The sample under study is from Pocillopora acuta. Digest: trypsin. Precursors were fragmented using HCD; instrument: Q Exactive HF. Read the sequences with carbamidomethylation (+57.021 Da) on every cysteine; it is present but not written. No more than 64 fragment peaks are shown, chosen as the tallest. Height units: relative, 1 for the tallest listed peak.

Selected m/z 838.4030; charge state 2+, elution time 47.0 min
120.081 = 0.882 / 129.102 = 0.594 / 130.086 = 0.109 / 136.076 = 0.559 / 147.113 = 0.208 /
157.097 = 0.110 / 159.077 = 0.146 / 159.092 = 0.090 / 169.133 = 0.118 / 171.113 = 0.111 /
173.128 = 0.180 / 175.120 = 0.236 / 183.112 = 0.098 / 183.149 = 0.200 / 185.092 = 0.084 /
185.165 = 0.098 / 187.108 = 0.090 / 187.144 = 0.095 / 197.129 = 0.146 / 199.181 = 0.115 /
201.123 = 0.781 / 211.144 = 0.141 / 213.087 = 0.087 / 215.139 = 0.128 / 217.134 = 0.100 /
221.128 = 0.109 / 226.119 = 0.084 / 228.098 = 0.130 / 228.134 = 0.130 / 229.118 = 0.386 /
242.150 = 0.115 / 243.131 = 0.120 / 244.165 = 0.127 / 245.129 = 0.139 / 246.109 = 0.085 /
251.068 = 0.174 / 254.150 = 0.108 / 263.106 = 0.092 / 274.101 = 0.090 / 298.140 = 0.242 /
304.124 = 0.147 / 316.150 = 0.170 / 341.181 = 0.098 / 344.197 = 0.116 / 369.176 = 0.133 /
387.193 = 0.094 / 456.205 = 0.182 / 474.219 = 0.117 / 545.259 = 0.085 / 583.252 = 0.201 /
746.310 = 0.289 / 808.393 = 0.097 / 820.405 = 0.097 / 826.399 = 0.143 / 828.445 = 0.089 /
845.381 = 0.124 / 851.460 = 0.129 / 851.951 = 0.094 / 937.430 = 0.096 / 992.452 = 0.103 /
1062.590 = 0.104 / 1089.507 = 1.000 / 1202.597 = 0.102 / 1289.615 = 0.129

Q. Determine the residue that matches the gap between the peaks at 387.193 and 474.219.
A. The peaks are 87.026 apart, matching serine (S) with residue mass 87.032.

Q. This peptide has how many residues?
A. The peptide is 14 residues long.

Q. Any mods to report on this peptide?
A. No modification to report.

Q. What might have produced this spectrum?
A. DISASLPFVYCFEK
Probability: 99%
Lower-ranked matches: none

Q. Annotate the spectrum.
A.
mz,ion
1089.507,y8
120.081,imm F
201.123,a2
129.102,y1-H2O
136.076,imm Y
229.118,b2
746.310,y5
298.140,b3-H2O
147.113,y1
583.252,y4
183.149,internal LP-CO
456.205,b5-H2O
316.150,b3
159.077,internal SA
211.144,internal LP
245.129,internal PF
369.176,b4-H2O
228.098,internal SAS-H2O
1289.615,y10
845.381,y6
474.219,b5
344.197,internal PFV
130.086,y1-NH3
992.452,y7
1202.597,y9
217.134,internal PF-CO
387.193,b4
246.109,internal SAS
545.259,y8 2+

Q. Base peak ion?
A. The signal at m/z 1089.507 is annotated y8: the last 8 residues (PFVYCFEK), charge 1+.